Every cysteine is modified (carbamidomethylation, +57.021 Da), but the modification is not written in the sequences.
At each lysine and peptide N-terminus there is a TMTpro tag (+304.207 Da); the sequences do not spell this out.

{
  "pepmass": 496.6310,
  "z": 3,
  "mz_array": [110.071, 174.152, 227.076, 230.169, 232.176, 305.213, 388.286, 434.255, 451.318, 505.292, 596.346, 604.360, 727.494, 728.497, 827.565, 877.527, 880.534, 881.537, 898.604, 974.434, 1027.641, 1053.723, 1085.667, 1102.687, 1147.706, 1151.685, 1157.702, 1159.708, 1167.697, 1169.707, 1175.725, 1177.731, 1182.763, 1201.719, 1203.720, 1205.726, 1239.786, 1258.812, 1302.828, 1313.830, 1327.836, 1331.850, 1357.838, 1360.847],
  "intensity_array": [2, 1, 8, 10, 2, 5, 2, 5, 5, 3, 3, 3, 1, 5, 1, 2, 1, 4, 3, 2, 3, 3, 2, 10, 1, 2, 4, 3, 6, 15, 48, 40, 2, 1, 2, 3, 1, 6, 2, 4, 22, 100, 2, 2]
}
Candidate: GPHVPSTGK
Match probability: 0.85
Next best: something else (0.15)
PTMs: only the fixed ones | Formula: C54[13C]14H112N14[15N]4O18 | Monoisotopic mass: 1486.8753 Da | Explained intensity: 4% | Backbone bonds with an ion: 2 of 8 | Residues the ladder does not order: G1-H3, V4-G8
Peak assignments: 451.318 [y1+ +K]; 596.346 [b3+ +GPH]; 110.071 [imm(H)]; 305.213 [cleaved tag]

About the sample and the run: enzyme=trypsin. MS/MS acquired on Orbitrap Exploris 480. Charge deconvolution was applied to those fragments whose charge was readable.